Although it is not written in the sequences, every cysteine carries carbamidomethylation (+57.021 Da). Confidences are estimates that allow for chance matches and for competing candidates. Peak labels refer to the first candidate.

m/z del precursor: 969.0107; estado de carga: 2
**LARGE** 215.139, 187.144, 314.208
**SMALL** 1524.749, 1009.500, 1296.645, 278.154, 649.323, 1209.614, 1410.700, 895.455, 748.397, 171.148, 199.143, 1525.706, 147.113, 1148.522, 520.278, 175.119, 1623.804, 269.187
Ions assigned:
  147.113 y(1)
  171.148 int(VV-CO)
  187.144 a(2)
  199.143 int(VV)
  215.139 b(2)
  278.154 y(2)
  314.208 b(3)
  520.278 y(4)
  649.323 y(5)
  748.397 y(6)
  895.455 y(7)
  1009.500 y(8)
  1209.614 y(10)
  1296.645 y(11)
  1410.700 y(12)
  1524.749 y(13)
  1623.804 y(14)
Candidates:
1) TIVVNNSSLNFVELEMK: confident
Formula: C85H141N21O28S
From protein: Pyruvate dehydrogenase [ubiquinone] (poxB, A0A4Y4B5I4)
Observed mass: 1936.007 Da
Stretches of unproven order: T1-I2, S8-L9, L14-E15

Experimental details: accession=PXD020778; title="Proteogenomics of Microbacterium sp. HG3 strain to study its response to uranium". The sample derives from Microbacterium sp. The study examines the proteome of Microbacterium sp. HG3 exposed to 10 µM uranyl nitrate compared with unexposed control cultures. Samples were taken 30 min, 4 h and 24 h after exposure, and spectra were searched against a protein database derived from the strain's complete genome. Conditions of this sample: strain: HG3. Digestion enzyme: trypsin. The data come from Q Exactive HF.